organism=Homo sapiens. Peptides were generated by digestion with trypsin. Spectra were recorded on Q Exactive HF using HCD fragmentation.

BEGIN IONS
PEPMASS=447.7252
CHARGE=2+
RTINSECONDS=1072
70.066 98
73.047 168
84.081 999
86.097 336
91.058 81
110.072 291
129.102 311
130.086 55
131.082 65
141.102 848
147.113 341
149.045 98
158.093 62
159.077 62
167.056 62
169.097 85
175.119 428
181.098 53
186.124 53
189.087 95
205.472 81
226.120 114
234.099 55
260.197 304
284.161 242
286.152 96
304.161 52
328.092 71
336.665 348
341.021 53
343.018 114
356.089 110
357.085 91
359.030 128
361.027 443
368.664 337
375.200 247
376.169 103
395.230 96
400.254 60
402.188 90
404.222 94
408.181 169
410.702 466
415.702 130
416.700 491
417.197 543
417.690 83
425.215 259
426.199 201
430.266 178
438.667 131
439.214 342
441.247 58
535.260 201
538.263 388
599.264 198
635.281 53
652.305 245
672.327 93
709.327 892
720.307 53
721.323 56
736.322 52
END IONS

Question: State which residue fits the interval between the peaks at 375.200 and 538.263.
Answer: Observed difference: 163.063. Matching residue: tyrosine (Y). Residue mass: 163.063.

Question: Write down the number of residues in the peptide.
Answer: Residue count: 7.

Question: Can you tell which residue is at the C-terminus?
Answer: Arginine [R].

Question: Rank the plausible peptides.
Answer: (cam)-KGNYAER
Chance of being right: 90%

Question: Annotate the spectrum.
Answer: {"immonium K-17": 84.081, "y1-17": 158.093, "y1": 175.119, "b1": 186.124, "b2-17": 226.120, "y2-18": 286.152, "y2": 304.161, "y3": 375.200, "p-17^2": 439.214, "y4": 538.263, "y5-17": 635.281, "y5": 652.305, "y6": 709.327}

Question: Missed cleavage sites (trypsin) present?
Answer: The sequence shows 1: after K1.

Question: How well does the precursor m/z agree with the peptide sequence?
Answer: The mass error is +0.4 ppm, as the calculated m/z is 447.7250.

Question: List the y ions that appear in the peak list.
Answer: y1, y2, y3, y4, y5 and y6.

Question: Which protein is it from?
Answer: Histone H2A type 1-A (H2AC1, Q96QV6), residues 37 to 43 (other genes whose proteins hold it: 8).